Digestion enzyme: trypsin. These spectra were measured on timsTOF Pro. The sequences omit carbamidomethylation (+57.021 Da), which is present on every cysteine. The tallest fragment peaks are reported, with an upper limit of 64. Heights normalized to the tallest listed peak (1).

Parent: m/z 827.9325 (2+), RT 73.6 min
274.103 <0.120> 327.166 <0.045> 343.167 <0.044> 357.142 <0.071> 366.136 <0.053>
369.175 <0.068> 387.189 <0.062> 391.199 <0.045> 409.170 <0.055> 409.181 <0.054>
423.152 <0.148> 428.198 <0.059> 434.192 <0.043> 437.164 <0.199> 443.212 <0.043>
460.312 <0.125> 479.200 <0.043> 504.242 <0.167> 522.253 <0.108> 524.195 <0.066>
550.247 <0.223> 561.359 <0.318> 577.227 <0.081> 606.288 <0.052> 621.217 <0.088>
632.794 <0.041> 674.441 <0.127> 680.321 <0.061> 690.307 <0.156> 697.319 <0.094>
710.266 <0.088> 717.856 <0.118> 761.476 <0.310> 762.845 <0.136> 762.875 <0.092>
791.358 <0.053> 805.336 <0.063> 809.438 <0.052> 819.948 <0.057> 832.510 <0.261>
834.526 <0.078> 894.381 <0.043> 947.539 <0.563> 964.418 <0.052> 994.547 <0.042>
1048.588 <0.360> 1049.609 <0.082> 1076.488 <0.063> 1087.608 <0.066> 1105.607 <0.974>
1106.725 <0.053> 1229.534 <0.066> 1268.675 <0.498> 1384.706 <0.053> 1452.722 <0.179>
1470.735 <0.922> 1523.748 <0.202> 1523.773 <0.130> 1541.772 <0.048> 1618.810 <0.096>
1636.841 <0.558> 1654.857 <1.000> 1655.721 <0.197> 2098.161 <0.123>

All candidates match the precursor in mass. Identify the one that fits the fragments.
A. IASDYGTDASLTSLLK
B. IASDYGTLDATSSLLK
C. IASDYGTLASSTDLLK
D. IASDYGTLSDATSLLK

A. Tally of matched b and y ions: 14 for A, 9 for B, 8 for C and 10 for D.

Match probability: 99%
Peaks accounted for: 274.10: int(ASD), 369.18: b4-H2O, 387.19: b4, 423.15: int(SDYG), 437.16: int(ASDY), 460.31: y4, 522.25: a5, 550.25: b5, 561.36: y5, 674.44: y6, 690.31: b7-H2O, 761.48: y7, 762.88: y15-NH3++, 805.34: b8-H2O, 832.51: y8, 894.38: b9, 947.54: y9, 1048.59: y10, 1076.49: b11-H2O, 1087.61: y11-H2O, 1105.61: y11, 1268.68: y12, 1452.72: y14-H2O, 1470.74: y14, 1523.75: y15-H2O, 1541.77: y15, 1654.86: p